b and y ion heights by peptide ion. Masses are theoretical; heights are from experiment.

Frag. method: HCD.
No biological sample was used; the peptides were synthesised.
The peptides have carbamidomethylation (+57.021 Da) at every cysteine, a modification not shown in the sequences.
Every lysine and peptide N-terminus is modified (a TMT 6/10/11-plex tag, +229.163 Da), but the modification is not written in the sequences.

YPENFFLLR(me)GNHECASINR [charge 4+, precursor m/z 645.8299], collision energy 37
175.119:250 y(1)
289.162:110 y(2)
360.677:50 y(6) 2+
393.234:749 b(1)
402.246:80 y(3)
489.278:390 y(4)
490.286:70 b(2)
518.604:60 y(13) 3+
560.315:370 y(5)
616.649:240 y(15) 3+
619.329:519 b(3)
620.991:100 b(13) 3+
674.335:60 b(14) 3+
712.400:110 b(9) 2+
720.346:999 y(6)
720.860:230 y(12) 2+
727.025:100 b(16) 3+
733.372:879 b(4)
777.402:529 y(13) 2+
797.933:490 b(11) 2+
849.388:160 y(7)
850.936:380 y(14) 2+
866.462:140 b(12) 2+
880.440:360 b(5)
924.470:180 y(15) 2+

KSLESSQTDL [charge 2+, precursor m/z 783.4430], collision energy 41
132.102:232 y(1)
247.129:357 y(2)
348.177:54 y(3)
502.313:999 b(5) 2+
545.829:660 b(6) 2+
587.428:517 b(1)
609.858:464 b(7) 2+
660.382:54 b(8) 2+
674.460:321 b(2)
717.896:196 b(9) 2+
787.544:196 b(3)
916.587:375 b(4)
1003.619:196 b(5)
1090.651:125 b(6)
1218.709:54 b(7)

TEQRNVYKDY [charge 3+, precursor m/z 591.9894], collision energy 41
182.081:181 y(1)
331.218:414 b(1)
372.714:191 b(4) 2+
429.735:191 b(5) 2+
460.260:999 b(2)
560.801:117 b(7) 2+
588.319:468 b(3)
654.366:829 y(3)
657.854:436 y(8) 2+
722.375:85 y(9) 2+
817.429:829 y(4)
916.498:287 y(5)
1030.541:266 y(6)
1120.595:202 b(7)

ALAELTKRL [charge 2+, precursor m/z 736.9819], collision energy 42
288.203:70 y(2)
301.207:999 b(1)
373.758:40 y(4) 2+
414.291:549 b(2)
430.300:50 y(5) 2+
485.328:340 b(3)
530.340:40 y(7) 2+
586.882:20 y(8) 2+
593.384:80 b(7) 2+
614.371:539 b(4)
645.461:80 y(3)
671.435:130 b(8) 2+
727.455:230 b(5)
746.509:170 y(4)
828.503:130 b(6)
859.593:220 y(5)
988.635:110 y(6)
1059.672:300 y(7)
1172.756:200 y(8)

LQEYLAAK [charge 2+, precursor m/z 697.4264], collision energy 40
343.254:999 b(1)
376.276:809 y(1)
447.313:669 y(2)
471.313:649 b(2)
518.350:749 y(3)
600.355:909 b(3)
631.434:400 y(4)
763.419:649 b(4)
794.497:270 y(5)
876.503:420 b(5)
923.540:150 y(6)
947.540:280 b(6)
1018.577:120 b(7)
1051.599:130 y(7)

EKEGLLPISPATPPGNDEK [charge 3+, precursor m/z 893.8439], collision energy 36
359.213:20 b(1)
376.276:130 y(1)
423.260:40 b(3) 2+
444.735:260 y(6) 2+
451.771:80 b(4) 2+
493.261:999 y(7) 2+
505.318:240 y(2)
508.313:380 b(5) 2+
543.785:20 y(8) 2+
564.855:839 b(6) 2+
613.381:220 b(7) 2+
620.345:70 y(3)
627.830:20 y(10) 2+
669.924:280 b(8) 2+
713.440:290 b(9) 2+
716.471:30 b(2)
734.388:50 y(4)
761.966:20 b(10) 2+
791.410:180 y(5)
797.484:90 b(11) 2+
845.513:60 b(3)
848.008:20 b(12) 2+
888.462:490 y(6)
902.535:80 b(4)
973.572:10 b(15) 2+
985.515:919 y(7)
1015.619:360 b(5)
1086.563:100 y(8)
1128.703:569 b(6)
1157.600:40 y(9)
1225.756:30 b(7)
1254.653:160 y(10)
1338.840:110 b(8)
1341.685:50 y(11)
1425.872:90 b(9)
1551.822:20 y(13)
1593.962:20 b(11)
1695.009:20 b(12)

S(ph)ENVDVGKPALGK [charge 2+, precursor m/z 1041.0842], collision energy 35
376.276:200 y(1)
397.169:50 b(1)
433.297:310 y(2)
536.368:30 y(6) 2+
546.381:150 y(3)
564.879:80 y(7) 2+
614.413:340 y(8) 2+
617.418:50 y(4)
640.254:30 b(3)
671.927:60 y(9) 2+
714.471:999 y(5)
721.461:40 y(10) 2+
739.323:40 b(4)
768.397:10 b(10) 2+
778.482:70 y(11) 2+
843.004:70 y(12) 2+
854.349:90 b(5)
953.418:30 b(6)
1071.729:90 y(6)
1128.750:240 y(7)
1227.819:240 y(8)
1342.846:100 y(9)
1441.914:40 y(10)
1555.957:20 y(11)

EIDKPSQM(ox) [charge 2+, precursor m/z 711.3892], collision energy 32
166.053:50 y(1)
359.213:300 b(1)
472.297:140 b(2)
472.794:320 b(4) 2+
478.197:90 y(4)
521.321:50 b(5) 2+
564.837:190 b(6) 2+
587.324:999 b(3)
628.866:509 b(7) 2+
835.455:220 y(5)
944.582:120 b(4)
950.481:50 y(6)
1063.566:50 y(7)

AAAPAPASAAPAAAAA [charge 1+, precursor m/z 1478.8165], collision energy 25
301.207:40 b(1)
372.244:50 b(2)
443.282:250 b(3)
471.256:120 y(6)
540.334:20 b(4)
542.293:40 y(7)
611.371:320 b(5)
779.461:160 b(7)
866.493:110 b(8)
868.452:230 y(11)
937.530:340 b(9)
939.489:20 y(12)
1008.568:999 b(10)
1036.542:370 y(13)
1105.620:20 b(11)
1107.579:100 y(14)
1176.657:110 b(12)
1178.616:60 y(15)
1247.695:210 b(13)
1318.732:250 b(14)
1389.769:240 b(15)

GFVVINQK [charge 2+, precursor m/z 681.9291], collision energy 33
287.192:310 b(1)
376.276:470 y(1)
434.260:639 b(2)
504.334:300 y(2)
533.328:939 b(3)
618.377:819 y(3)
632.397:999 b(4)
731.461:699 y(4)
745.481:549 b(5)
830.530:569 y(5)
859.524:210 b(6)
929.598:230 y(6)
987.582:150 b(7)
1076.667:110 y(7)

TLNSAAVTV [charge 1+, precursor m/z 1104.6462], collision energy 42
219.134:30 y(2)
331.218:999 b(1)
444.302:440 b(2)
558.345:659 b(3)
645.377:659 b(4)
716.414:500 b(5)
787.451:190 b(6)
886.520:20 b(7)